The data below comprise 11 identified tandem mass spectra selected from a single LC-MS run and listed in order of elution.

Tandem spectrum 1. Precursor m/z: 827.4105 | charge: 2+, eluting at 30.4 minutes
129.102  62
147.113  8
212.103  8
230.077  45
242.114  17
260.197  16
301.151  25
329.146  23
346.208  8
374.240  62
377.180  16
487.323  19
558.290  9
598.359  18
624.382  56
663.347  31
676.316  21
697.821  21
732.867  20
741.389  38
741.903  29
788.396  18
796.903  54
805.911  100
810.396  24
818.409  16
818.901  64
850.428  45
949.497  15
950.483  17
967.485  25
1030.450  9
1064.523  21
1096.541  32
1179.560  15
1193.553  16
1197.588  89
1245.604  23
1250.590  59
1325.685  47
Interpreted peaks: y10 (1197.588) | parent-NH3++ (818.901) | y3 (374.240) | y1-H2O (129.102) | y5 (624.382) | y11 (1325.685) | b2 (230.077) | y13++ (741.389) | y9 (1096.541) | y11++ (663.347) | y8 (967.485) | a3 (301.151) | b3 (329.146) | b12++ (697.821) | y13-NH3++ (732.867) | y4 (487.323) | y8-NH3 (950.483) | y2 (260.197) | parent-H2O++ (818.409) | y8-H2O (949.497) | b5 (558.290) | b9 (1030.450) | y1 (147.113)
Top hit: [Carbamyl]-EGVKTENNDHINLK
Confidence: 99%
Not ruled out: none found
Calculated monoisotopic mass: 1652.8118 Da
Mass error: -3.2 ppm
From protein: Small ubiquitin-related modifier 2 (SUMO2, P61956)

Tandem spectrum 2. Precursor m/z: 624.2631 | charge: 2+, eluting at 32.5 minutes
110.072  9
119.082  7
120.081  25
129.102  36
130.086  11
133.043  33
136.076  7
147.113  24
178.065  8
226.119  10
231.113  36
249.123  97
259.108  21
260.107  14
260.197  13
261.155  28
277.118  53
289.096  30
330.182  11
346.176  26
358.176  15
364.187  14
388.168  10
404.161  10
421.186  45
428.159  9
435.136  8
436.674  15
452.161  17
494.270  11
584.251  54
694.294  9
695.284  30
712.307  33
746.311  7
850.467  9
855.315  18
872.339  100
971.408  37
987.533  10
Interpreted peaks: y6 (872.339) | a2 (249.123) | y4 (584.251) | b2 (277.118) | y3 (421.186) | y7 (971.408) | y1-H2O (129.102) | C(cam) immonium (133.043) | y5 (712.307) | internal C[Carbamidomethyl]Q (289.096) | y5-NH3 (695.284) | y2 (261.155) | F immonium (120.081) | y1 (147.113) | b2-H2O (259.108) | y6-NH3 (855.315) | internal C[Carbamidomethyl]QY (452.161) | y6++ (436.674) | b3-H2O (358.176) | internal VC[Carbamidomethyl] (260.107) | y1-NH3 (130.086) | internal VC[Carbamidomethyl]Q (388.168) | y3-NH3 (404.161) | y6-NH3++ (428.159) | Y immonium (136.076)
Top hit: EFVC[Carbamidomethyl]QYC[Carbamidomethyl]NK
Confidence: 99%
Not ruled out: none found
Calculated monoisotopic mass: 1246.5111 Da
Mass error: +0.5 ppm
From protein: Zinc finger and BTB domain-containing protein 38 (ZBTB38, Q8NAP3)

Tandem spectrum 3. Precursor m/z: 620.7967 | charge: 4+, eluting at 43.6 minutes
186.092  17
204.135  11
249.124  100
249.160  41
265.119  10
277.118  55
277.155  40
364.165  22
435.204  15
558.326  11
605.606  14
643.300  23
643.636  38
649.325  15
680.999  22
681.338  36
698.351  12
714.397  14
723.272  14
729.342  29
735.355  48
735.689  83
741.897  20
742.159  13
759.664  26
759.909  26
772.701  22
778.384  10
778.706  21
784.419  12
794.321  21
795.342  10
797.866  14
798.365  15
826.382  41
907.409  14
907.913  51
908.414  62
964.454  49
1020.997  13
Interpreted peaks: a2 (249.124) | y18+++ isotope (735.689) | y15++ isotope (908.414) | b2 (277.118) | y15++ (907.913) | y16++ (964.454) | y18+++ (735.355) | internal YL-CO (249.160) | y14++ (826.382) | internal YL (277.155) | y16+++ isotope (643.636) | y17+++ isotope (681.338) | y12++ (729.342) | y16+++ (643.300) | y17+++ (680.999) | y3 (364.165) | y7 (794.321) | y13++ isotope (798.365) | y4 (435.204) | y8 (907.409) | y15+++ (605.606) | y13++ (797.866) | y17++ (1020.997) | y2 (204.135)
Top hit: FEYLLYGHHREQIAC[Carbamidomethyl]QAC[Carbamidomethyl]GK
Confidence: 99%
Not ruled out: none found
Calculated monoisotopic mass: 2479.1525 Da
Mass error: +2.1 ppm
From protein: Zinc finger and BTB domain-containing protein 14 (ZBTB14, O43829)

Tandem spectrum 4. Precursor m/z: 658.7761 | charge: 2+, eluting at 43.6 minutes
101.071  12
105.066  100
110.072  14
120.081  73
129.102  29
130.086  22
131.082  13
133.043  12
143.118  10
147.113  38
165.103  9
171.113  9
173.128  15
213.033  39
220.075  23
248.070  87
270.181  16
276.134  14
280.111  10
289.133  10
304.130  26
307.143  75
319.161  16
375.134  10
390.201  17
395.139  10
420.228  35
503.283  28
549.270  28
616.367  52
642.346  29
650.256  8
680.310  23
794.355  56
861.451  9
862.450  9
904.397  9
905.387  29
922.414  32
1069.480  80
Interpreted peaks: b2 (248.070) | y8 (1069.480) | y2 (307.143) | F immonium (120.081) | y6 (794.355) | y1 (147.113) | y3 (420.228) | y7 (922.414) | y7-NH3 (905.387) | y1-H2O (129.102) | y4 (549.270) | a2 (220.075) | y5 (680.310) | y1-NH3 (130.086) | internal FQ (276.134) | C(cam) immonium (133.043) | Q immonium (101.071) | internal NME (375.134) | y2-H2O (289.133) | b3 (395.139) | y7-H2O (904.397) | parent-NH3++ (650.256)
Top hit: SC[Carbamidomethyl]FQNMEIC[Carbamidomethyl]K
Confidence: 99%
Not ruled out: none found
Calculated monoisotopic mass: 1315.5359 Da
Mass error: +1.3 ppm

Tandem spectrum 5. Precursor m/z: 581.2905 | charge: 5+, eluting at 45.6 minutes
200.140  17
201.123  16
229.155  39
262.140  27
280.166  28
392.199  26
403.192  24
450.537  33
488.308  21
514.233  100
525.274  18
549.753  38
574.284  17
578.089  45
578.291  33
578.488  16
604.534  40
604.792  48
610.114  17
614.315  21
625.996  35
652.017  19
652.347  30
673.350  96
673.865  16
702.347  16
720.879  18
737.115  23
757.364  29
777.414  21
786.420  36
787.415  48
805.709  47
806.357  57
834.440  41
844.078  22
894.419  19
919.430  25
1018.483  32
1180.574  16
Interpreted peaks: b9++ (514.233) | b21+++ (805.709) | y14++ (834.440) | b10++ (549.753) | y7-NH3 (786.420) | y16+++ (625.996) | b12+++ (450.537) | y2 (262.140) | b7++ (392.199) | b24+++ (919.430) | y4 (488.308) | y13++ (777.414) | b8-H2O (894.419) | y12++ (720.879)
Top hit: HFRGVADEDAHNIQTHRDSLDLLDK
Confidence: 90%
Not ruled out: none found
Calculated monoisotopic mass: 2901.4118 Da
Mass error: +1.5 ppm
From protein: G1/S-specific cyclin-E1 (CCNE1, P24864)

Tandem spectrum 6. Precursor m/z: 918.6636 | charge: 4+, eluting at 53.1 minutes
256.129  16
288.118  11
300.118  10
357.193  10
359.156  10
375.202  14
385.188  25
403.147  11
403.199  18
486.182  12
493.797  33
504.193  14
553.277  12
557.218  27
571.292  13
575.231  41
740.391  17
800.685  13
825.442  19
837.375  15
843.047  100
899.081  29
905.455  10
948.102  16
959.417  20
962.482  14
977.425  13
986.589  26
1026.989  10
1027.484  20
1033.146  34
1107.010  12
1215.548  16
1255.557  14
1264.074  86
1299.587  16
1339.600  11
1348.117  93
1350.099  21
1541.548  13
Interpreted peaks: y22+++ (843.047) | y24++ (1348.117) | y22++ (1264.074) | b6 (575.231) | y28+++ (1033.146) | y8++ (493.797) | y24+++ (899.081) | b6-H2O (557.218) | y8 (986.589) | b10-H2O (959.417) | y18++ isotope (1027.484) | y15++ (825.442) | internal PASF (403.199) | y13++ (740.391) | y21++ (1215.548) | y25+++ (948.102) | internal PAS (256.129) | b14 (1299.587) | b5 (504.193) | y17++ (962.482) | y22-NH3++ (1255.557) | internal PASFPA (571.292) | b10 (977.425) | b5-H2O (486.182) | y19++ (1107.010) | b4 (403.147) | y24-NH3++ (1339.600) | b3 (288.118) | y16++ (905.455) | y18++ (1026.989)
Top hit: ADTDTAPASFPAPGC[Carbamidomethyl]C[Carbamidomethyl]ENC[Carbamidomethyl]GISFSGDGTQRQRLK
Confidence: 90%
Not ruled out: none found
Calculated monoisotopic mass: 3670.6199 Da
Mass error: +1.5 ppm
From protein: Methyl-CpG-binding domain protein 1 (MBD1, Q9UIS9)

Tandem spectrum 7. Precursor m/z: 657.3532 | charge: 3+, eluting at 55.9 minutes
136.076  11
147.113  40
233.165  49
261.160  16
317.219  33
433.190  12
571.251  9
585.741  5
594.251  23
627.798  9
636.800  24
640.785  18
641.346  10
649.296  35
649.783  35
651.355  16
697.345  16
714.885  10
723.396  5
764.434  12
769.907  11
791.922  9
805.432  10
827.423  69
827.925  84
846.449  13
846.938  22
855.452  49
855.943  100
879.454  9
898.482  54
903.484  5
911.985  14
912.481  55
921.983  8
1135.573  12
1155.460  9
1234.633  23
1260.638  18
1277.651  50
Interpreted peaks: b14++ isotope (827.925) | b14++ (827.423) | b16++ (912.481) | a2 (233.165) | y15++ (855.452) | y1 (147.113) | y3 (317.219) | b2 (261.160) | parent-H2O+++ (651.355) | y15-H2O++ (846.449) | Y immonium (136.076) | b13++ (769.907) | y13-NH3++ (714.885) | y12-NH3++ (641.346) | y13++ (723.396)
Top hit: FLTYFPGRRISAEDGLK
Confidence: 90%
Not ruled out: none found
Calculated monoisotopic mass: 1969.0421 Da
Mass error: -2.2 ppm

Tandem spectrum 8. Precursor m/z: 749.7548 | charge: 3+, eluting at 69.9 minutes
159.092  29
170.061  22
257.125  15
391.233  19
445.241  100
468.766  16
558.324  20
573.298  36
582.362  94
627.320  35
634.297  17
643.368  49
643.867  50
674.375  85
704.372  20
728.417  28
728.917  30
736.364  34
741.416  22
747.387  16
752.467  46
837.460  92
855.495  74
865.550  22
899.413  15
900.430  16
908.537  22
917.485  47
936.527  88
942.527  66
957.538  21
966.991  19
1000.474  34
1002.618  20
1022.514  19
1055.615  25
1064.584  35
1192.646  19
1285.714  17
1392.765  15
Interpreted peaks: y4 (445.241) | b8 (837.460) | b9 (936.527) | y8 (855.495) | y9 (942.527) | b6 (627.320) | b10 (1064.584) | y10 (1055.615) | y7-NH3 (741.416) | a9 (908.537) | y5 (558.324) | b11 (1192.646) | b9++ (468.766) | internal QQ (257.125) | b13 (1392.765)
Top hit: [Carbamyl]-TASRPAPLVQQLSPSLLPNSK
Confidence: 90%
Not ruled out: none found
Calculated monoisotopic mass: 2246.2383 Da
Mass error: +1.9 ppm
From protein: ATPase MORC2 (MORC2, Q9Y6X9)

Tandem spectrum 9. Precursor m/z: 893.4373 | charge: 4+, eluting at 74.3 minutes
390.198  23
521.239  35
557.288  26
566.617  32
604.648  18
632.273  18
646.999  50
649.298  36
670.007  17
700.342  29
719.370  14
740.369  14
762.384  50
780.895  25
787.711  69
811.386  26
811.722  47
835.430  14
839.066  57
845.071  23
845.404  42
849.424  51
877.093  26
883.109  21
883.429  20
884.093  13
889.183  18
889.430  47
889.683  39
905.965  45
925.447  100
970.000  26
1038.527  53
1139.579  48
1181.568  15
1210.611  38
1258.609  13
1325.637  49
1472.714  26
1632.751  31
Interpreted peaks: y7 (925.447) | b19+++ (787.711) | y8 (1038.527) | b14++ (849.424) | y6 (762.384) | b16+++ (646.999) | y11 (1325.637) | y9 (1139.579) | b20+++ isotope (811.722) | parent-NH3++++ isotope (889.430) | b15++ (905.965) | b21+++ isotope (845.404) | parent-NH3++++ 2nd isotope (889.683) | y10 (1210.611) | y5 (649.298) | y4 (521.239) | b14+++ (566.617) | y13 (1632.751) | b17+++ (700.342) | b16++ (970.000) | y12 (1472.714) | b20+++ (811.386) | b13++ (780.895) | y3 (390.198) | b21+++ (845.071) | y5-NH3 (632.273) | parent-NH3++++ (889.183)
Top hit: MRLTIPC[Carbamidomethyl]RALTC[Carbamidomethyl]SHLQC[Carbamidomethyl]FDATLYIQMNEK
Confidence: 99%
Not ruled out: none found
Calculated monoisotopic mass: 3569.7074 Da
Mass error: +3.6 ppm
From protein: E3 SUMO-protein ligase PIAS1 (PIAS1, O75925)

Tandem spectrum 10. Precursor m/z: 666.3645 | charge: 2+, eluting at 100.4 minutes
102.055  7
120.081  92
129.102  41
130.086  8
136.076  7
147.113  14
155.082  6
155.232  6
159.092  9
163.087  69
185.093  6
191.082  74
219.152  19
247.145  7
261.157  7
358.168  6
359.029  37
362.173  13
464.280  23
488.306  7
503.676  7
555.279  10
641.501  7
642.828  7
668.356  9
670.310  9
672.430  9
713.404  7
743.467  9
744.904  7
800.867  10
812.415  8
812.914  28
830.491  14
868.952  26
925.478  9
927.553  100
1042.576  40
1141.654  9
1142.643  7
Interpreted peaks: y9 (927.553) | F immonium (120.081) | b1 (191.082) | a1 (163.087) | y1-H2O (129.102) | y10 (1042.576) | y9++ (464.280) | y1 (147.113) | internal PSAALD (555.279) | y6 (672.430) | y11 (1141.654) | y7 (743.467) | y1-NH3 (130.086) | y4 (488.306) | internal PS (185.093)
Top hit: [Carbamyl]-FVDPSAALDLLK
Confidence: 99%
Not ruled out: none found
Calculated monoisotopic mass: 1330.7133 Da
Mass error: +0.9 ppm
From protein: Ubiquitin carboxyl-terminal hydrolase 28 (USP28, Q96RU2)

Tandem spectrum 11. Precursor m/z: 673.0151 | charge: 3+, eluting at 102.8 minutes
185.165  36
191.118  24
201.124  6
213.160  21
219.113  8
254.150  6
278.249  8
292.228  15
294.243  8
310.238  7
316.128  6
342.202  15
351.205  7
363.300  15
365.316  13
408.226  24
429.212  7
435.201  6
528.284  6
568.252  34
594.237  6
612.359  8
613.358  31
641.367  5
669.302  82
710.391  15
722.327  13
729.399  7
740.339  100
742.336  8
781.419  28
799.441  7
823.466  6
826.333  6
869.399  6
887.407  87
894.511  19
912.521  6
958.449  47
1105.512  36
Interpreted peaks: y7 (740.339) | y8 (887.407) | y6 (669.302) | y9 (958.449) | a2 (185.165) | y10 (1105.512) | y5 (568.252) | b7-H2O (781.419) | internal FA-CO (191.118) | y4 (408.226) | b2 (213.160) | b8-H2O (894.511) | b3 (342.202) | y7-H2O (722.327) | internal FA (219.113) | internal LEW (429.212) | y3 (351.205) | b7 (799.441) | b4 (528.284) | internal EW (316.128) | internal SI (201.124) | y8-H2O (869.399) | b8 (912.521) | y8-H2O++ (435.201) | b5 (641.367)
Top hit: VLEWIASIFAFATC[Carbamidomethyl]GGFK
Confidence: 99%
Not ruled out: none found
Calculated monoisotopic mass: 2016.0179 Da
Mass error: +2.8 ppm
From protein: Synaptophysin-like protein 1 (SYPL1, Q16563)

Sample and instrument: Species of origin: Homo sapiens. Sample conditions: strain: U2OS; treatment: untreated; time: 0 h; extract: His10-SUMO-2 conjugate purification (denaturing). The proteins were cleaved with trypsin. Fragmentation was carried out by HCD.